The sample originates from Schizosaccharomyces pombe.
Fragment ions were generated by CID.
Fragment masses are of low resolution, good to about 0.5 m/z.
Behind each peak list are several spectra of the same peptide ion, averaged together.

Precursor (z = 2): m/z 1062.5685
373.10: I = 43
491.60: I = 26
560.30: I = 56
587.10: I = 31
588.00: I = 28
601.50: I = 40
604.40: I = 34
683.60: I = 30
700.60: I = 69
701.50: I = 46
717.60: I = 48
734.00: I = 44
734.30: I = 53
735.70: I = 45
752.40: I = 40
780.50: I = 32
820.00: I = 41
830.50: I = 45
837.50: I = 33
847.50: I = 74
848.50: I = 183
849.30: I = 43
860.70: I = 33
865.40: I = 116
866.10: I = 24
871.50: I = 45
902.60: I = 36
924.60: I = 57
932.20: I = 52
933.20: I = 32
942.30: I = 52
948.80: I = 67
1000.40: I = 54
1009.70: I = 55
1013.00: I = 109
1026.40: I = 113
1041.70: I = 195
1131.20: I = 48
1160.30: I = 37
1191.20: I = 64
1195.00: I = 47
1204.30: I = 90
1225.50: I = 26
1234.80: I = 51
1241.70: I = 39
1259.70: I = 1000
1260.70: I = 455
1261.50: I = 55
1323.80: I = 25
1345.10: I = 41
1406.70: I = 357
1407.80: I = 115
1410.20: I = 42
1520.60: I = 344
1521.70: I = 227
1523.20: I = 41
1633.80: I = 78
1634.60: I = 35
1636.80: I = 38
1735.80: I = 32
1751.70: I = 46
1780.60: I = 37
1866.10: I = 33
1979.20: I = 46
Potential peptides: {"IETFINFPVDM(+15.99)SILDILK": "very high"}
Monoisotopic mass: 2123.1224 Da
Matched intensity: 57%
Cleavages seen: 6 of 17
From protein: ATP-dependent RNA helicase mak5 (mak5, O74393)
Protein positions: 512-529
Taxon: Schizosaccharomyces pombe
Order not shown by the fragments: I1-F4, P8-L14, I16-K18
Annotation:
373.10: I = 43 (y3+)
491.60: I = 26 (n/a)
560.30: I = 56 (n/a)
587.10: I = 31 (n/a)
588.00: I = 28 (n/a)
601.50: I = 40 (n/a)
604.40: I = 34 (b5+)
683.60: I = 30 (n/a)
700.60: I = 69 (n/a)
701.50: I = 46 (n/a)
717.60: I = 48 (n/a)
734.00: I = 44 (n/a)
734.30: I = 53 (n/a)
735.70: I = 45 (n/a)
752.40: I = 40 (n/a)
780.50: I = 32 (n/a)
820.00: I = 41 (n/a)
830.50: I = 45 (n/a)
837.50: I = 33 (a7+)
847.50: I = 74 (b7-H2O+)
848.50: I = 183 (b7-NH3+)
849.30: I = 43 (n/a)
860.70: I = 33 (n/a)
865.40: I = 116 (b7+)
866.10: I = 24 (n/a)
871.50: I = 45 (n/a)
902.60: I = 36 (n/a)
924.60: I = 57 (n/a)
932.20: I = 52 (n/a)
933.20: I = 32 (n/a)
942.30: I = 52 (n/a)
948.80: I = 67 (n/a)
1000.40: I = 54 (n/a)
1009.70: I = 55 (n/a)
1013.00: I = 109 (n/a)
1026.40: I = 113 (n/a)
1041.70: I = 195 (n/a)
1131.20: I = 48 (n/a)
1160.30: I = 37 (n/a)
1191.20: I = 64 (n/a)
1195.00: I = 47 (n/a)
1204.30: I = 90 (n/a)
1225.50: I = 26 (n/a)
1234.80: I = 51 (n/a)
1241.70: I = 39 (y11-H2O+)
1259.70: I = 1000 (y11+)
1260.70: I = 455 (y11+ 13C)
1261.50: I = 55 (n/a)
1323.80: I = 25 (n/a)
1345.10: I = 41 (n/a)
1406.70: I = 357 (y12+)
1407.80: I = 115 (y12+ 13C)
1410.20: I = 42 (n/a)
1520.60: I = 344 (y13+)
1521.70: I = 227 (y13+ 13C)
1523.20: I = 41 (n/a)
1633.80: I = 78 (y14+)
1634.60: I = 35 (n/a)
1636.80: I = 38 (b14+)
1735.80: I = 32 (n/a)
1751.70: I = 46 (b15+)
1780.60: I = 37 (n/a)
1866.10: I = 33 (n/a)
1979.20: I = 46 (n/a)